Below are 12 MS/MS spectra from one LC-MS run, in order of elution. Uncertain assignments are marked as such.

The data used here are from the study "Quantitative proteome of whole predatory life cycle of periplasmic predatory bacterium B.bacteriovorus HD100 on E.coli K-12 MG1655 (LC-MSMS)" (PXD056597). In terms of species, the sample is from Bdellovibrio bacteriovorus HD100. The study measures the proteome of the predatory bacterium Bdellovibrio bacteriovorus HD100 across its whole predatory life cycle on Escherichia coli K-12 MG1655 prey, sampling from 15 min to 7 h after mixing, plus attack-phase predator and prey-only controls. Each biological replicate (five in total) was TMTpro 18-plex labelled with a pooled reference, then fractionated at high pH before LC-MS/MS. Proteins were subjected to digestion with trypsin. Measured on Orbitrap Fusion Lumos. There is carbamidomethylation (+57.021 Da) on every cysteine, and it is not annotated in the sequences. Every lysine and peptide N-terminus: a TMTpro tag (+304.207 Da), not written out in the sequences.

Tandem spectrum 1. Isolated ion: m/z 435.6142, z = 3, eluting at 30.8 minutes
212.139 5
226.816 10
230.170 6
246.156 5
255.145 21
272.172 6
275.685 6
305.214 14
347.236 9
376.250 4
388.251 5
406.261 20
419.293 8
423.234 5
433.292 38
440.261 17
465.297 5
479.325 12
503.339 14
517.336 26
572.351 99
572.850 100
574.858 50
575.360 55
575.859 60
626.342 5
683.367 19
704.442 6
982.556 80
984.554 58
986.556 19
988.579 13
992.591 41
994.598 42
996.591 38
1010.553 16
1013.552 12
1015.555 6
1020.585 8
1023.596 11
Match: AGKPAPR
Match probability: 0.85
Next best: something else 0.15
Species: Bdellovibrio bacteriovorus
Neutral mass: 1303.821 Da
Fragment annotation: 255.145 = y2-NH3, 272.172 = y2, 305.214 = whole tag, 376.250 = b1, 423.234 = y4-NH3, 433.292 = b3²⁺, 440.261 = y4, 465.297 = y6²⁺, 517.336 = b5²⁺

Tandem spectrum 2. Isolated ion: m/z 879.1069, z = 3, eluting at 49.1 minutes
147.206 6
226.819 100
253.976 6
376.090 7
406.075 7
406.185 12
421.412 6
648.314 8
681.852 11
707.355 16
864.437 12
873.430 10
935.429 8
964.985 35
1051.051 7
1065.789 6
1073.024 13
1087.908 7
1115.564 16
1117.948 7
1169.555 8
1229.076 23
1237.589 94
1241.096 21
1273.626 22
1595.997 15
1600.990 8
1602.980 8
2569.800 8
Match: GETDVQNASRPIQASEIEACR
Match probability: 0.90
Next best: nothing close
Species: Bdellovibrio bacteriovorus
Neutral mass: 2634.299 Da
Fragment annotation: 406.185 = y3, 648.314 = y5, 681.852 = b10²⁺, 707.355 = b4, 873.430 = prec-NH3³⁺, 935.429 = y8, 964.985 = y17²⁺, 1051.051 = b17²⁺, 1073.024 = y19²⁺, 1115.564 = b18²⁺, 1273.626 = y11

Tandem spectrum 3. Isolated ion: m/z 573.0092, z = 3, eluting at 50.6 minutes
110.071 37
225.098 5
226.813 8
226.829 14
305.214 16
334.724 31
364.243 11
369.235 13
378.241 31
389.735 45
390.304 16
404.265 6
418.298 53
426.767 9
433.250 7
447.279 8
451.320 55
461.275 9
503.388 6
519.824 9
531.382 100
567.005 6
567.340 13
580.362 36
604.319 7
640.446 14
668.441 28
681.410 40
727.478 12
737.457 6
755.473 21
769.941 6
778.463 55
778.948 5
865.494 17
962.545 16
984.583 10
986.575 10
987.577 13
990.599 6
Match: ILHSPSPTEK
Match probability: 0.99
Next best: nothing close
Species: Bdellovibrio bacteriovorus
Neutral mass: 1716.006 Da
Fragment annotation: 110.071 = imm. H, 225.098 = internal HS, 305.214 = whole tag, 334.724 = b3²⁺, 369.235 = b4-H2O²⁺, 378.241 = b4²⁺, 389.735 = y4²⁺, 390.304 = a1, 418.298 = b1, 426.767 = b5²⁺, 433.250 = y5²⁺, 451.320 = y1, 461.275 = b6-H2O²⁺, 503.388 = a2, 531.382 = b2, 567.005 = prec-H2O³⁺, 580.362 = y2, 640.446 = a3, 668.441 = b3, 681.410 = y3, 727.478 = a4, 737.457 = b4-H2O, 755.473 = b4, 778.463 = y4, 865.494 = y5, 962.545 = y6

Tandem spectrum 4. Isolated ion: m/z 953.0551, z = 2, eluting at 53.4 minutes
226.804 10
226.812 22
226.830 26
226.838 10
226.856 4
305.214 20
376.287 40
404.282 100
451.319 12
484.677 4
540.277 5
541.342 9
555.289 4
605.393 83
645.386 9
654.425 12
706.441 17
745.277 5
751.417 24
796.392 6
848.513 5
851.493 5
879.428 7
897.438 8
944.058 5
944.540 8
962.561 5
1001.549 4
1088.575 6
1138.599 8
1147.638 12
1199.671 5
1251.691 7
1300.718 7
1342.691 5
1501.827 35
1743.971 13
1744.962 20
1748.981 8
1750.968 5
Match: VHLITADNTNAK
Match probability: 0.99
Next best: nothing close
Species: Bdellovibrio bacteriovorus
Neutral mass: 1904.096 Da
Fragment annotation: 305.214 = whole tag, 376.287 = a1, 404.282 = b1, 451.319 = y1, 541.342 = b2, 654.425 = b3, 751.417 = y11²⁺, 851.493 = y5, 944.058 = prec-H2O²⁺, 944.540 = prec-NH3²⁺, 1138.599 = y8, 1251.691 = y9, 1501.827 = y11

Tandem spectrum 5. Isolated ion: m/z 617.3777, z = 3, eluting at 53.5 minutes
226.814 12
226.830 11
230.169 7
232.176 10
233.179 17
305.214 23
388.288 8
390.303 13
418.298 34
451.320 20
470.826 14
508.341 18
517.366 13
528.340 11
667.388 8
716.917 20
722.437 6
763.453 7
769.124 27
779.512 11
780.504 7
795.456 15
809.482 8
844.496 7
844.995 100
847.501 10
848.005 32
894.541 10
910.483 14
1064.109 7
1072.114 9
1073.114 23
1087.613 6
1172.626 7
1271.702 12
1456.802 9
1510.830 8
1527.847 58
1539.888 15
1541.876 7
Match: IVYDDKGK
Match probability: 0.99
Next best: nothing close
Species: Bdellovibrio bacteriovorus
Neutral mass: 1849.111 Da
Fragment annotation: 305.214 = whole tag, 390.303 = a1, 418.298 = b1, 451.320 = y1, 470.826 = y3²⁺, 508.341 = y2, 517.366 = b2, 528.340 = y4²⁺, 667.388 = y6²⁺, 716.917 = y7²⁺, 795.456 = b4, 910.483 = b5

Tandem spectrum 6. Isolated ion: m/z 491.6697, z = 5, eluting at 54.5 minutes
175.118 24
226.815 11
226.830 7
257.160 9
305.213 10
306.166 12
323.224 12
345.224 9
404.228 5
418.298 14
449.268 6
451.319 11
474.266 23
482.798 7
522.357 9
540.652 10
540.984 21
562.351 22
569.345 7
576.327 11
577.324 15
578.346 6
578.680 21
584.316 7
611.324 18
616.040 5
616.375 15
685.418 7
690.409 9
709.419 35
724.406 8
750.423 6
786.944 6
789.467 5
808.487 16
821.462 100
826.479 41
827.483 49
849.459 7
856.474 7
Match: LASEMKHEHAQYFVR
Match probability: 0.60
Next best: something else 0.40
Neutral mass: 2453.312 Da
Fragment annotation: 175.118 = y1, 257.160 = y2-NH3, 305.213 = whole tag, 404.228 = y3-NH3, 418.298 = b1, 584.316 = y4

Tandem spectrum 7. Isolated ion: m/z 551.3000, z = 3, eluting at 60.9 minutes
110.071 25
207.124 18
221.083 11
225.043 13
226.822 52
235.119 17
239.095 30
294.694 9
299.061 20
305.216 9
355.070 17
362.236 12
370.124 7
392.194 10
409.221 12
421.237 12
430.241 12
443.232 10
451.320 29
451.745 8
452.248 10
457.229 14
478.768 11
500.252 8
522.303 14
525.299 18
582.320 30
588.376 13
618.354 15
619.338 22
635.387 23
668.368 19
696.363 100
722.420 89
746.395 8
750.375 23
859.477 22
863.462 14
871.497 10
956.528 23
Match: GYGNPHSLISFR
Match probability: 0.99
Next best: nothing close
Species: Bdellovibrio bacteriovorus
Neutral mass: 1650.878 Da
Fragment annotation: 110.071 = imm. H, 207.124 = internal PH-CO, 235.119 = internal PH, 305.216 = whole tag, 362.236 = b1, 392.194 = y3-NH3, 409.221 = y3, 421.237 = y7-H2O²⁺, 430.241 = y7²⁺, 457.229 = b6-NH3²⁺, 478.768 = y8²⁺, 500.252 = b7-H2O²⁺, 522.303 = y4, 525.299 = b2, 582.320 = b3, 635.387 = y5, 668.368 = a4, 696.363 = b4, 722.420 = y6, 859.477 = y7, 956.528 = y8

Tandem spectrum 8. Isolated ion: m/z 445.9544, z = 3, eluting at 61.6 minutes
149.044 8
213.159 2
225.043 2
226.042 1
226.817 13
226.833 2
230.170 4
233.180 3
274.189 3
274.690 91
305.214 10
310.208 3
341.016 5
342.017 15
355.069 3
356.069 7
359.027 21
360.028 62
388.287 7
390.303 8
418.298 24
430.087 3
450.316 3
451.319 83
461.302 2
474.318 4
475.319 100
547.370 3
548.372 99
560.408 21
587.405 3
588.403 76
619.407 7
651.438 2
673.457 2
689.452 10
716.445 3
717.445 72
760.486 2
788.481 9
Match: LGIEAPK
Match probability: 0.95
Next best: nothing close
Species: Bdellovibrio bacteriovorus
Neutral mass: 1334.841 Da
Fragment annotation: 274.690 = y2²⁺, 305.214 = whole tag, 310.208 = y3²⁺, 390.303 = a1, 418.298 = b1, 451.319 = y1, 475.319 = b2, 548.372 = y2, 560.408 = a3, 588.403 = b3, 619.407 = y3, 689.452 = a4, 717.445 = b4, 760.486 = a5, 788.481 = b5

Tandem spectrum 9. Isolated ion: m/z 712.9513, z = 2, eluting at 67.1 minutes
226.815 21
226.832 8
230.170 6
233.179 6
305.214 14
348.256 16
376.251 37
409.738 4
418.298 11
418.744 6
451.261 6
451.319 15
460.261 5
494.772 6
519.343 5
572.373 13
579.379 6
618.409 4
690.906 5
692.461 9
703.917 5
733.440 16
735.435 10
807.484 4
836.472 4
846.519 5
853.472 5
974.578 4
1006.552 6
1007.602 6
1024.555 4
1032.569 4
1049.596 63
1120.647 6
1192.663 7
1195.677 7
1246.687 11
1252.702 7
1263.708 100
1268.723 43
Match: LTVDLQK
Match probability: 0.99
Next best: nothing close
Species: Bdellovibrio bacteriovorus
Neutral mass: 1423.888 Da
Fragment annotation: 305.214 = whole tag, 418.298 = b1, 451.319 = y1, 519.343 = b2, 579.379 = y2, 618.409 = b3, 692.461 = y3, 733.440 = b4, 807.484 = y4, 846.519 = b5, 974.578 = b6, 1007.602 = y6
Looks chimeric with: APVYTTSLLR, 2+, precursor 712.92. Ions: 572.373 = b3, 735.435 = b4, 853.472 = y7, 1024.555 = b7, 1049.596 = y9

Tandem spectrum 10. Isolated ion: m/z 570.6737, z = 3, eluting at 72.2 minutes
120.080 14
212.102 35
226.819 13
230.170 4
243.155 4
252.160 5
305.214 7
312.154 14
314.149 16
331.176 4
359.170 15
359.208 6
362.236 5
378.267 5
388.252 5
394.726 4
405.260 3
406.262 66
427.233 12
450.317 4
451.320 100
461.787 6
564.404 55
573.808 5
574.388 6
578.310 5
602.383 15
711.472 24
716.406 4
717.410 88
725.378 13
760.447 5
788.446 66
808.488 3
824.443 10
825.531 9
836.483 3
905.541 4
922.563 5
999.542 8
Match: TPVDAPNFLK
Match probability: 0.99
Next best: nothing close
Species: Bdellovibrio bacteriovorus
Neutral mass: 1708.999 Da
Fragment annotation: 120.080 = imm. F, 212.102 = internal PN, 305.214 = whole tag, 312.154 = internal PVD, 359.170 = internal PNF, 378.267 = a1, 406.262 = b1, 451.320 = y1, 461.787 = y5²⁺, 564.404 = y2, 574.388 = a3, 602.383 = b3, 711.472 = y3, 717.410 = b4, 760.447 = a5, 788.446 = b5, 808.488 = y4-NH3, 905.541 = y5-NH3, 922.563 = y5, 999.542 = b7

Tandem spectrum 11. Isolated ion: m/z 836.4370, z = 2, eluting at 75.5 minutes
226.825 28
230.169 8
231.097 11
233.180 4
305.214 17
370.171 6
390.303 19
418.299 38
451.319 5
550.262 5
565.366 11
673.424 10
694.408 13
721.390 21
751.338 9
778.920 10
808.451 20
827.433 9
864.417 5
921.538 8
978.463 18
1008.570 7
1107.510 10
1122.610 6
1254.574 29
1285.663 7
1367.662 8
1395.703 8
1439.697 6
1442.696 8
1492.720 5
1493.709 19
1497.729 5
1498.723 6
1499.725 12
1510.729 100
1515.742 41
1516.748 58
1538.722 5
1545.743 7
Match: LFENISNYRPD
Match probability: 0.99
Next best: nothing close
Species: Bdellovibrio bacteriovorus
Neutral mass: 1670.859 Da
Fragment annotation: 231.097 = y2, 305.214 = whole tag, 370.171 = y3-NH3, 390.303 = a1, 418.299 = b1, 550.262 = y4, 565.366 = b2, 694.408 = b3, 721.390 = b9²⁺, 751.338 = y6, 808.451 = b4, 827.433 = prec-H2O²⁺, 864.417 = y7, 921.538 = b5, 978.463 = y8, 1008.570 = b6, 1107.510 = y9, 1122.610 = b7, 1254.574 = y10, 1285.663 = b8

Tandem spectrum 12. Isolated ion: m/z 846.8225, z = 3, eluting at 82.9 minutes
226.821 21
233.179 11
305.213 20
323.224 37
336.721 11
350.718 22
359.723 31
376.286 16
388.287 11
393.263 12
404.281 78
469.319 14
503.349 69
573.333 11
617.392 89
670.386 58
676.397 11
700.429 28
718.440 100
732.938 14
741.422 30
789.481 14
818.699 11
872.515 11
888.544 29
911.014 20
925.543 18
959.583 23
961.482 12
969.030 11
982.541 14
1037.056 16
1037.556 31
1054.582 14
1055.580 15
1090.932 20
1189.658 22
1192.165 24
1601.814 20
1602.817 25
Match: SLKPEGMLILGESESLAR
Match probability: 0.60
Next best: something else 0.40
Neutral mass: 2537.446 Da
Fragment annotation: 305.213 = whole tag, 469.319 = b3²⁺, 676.397 = b7²⁺, 732.938 = b8²⁺, 789.481 = b9²⁺, 1601.814 = y15, 1602.817 = y15 M+1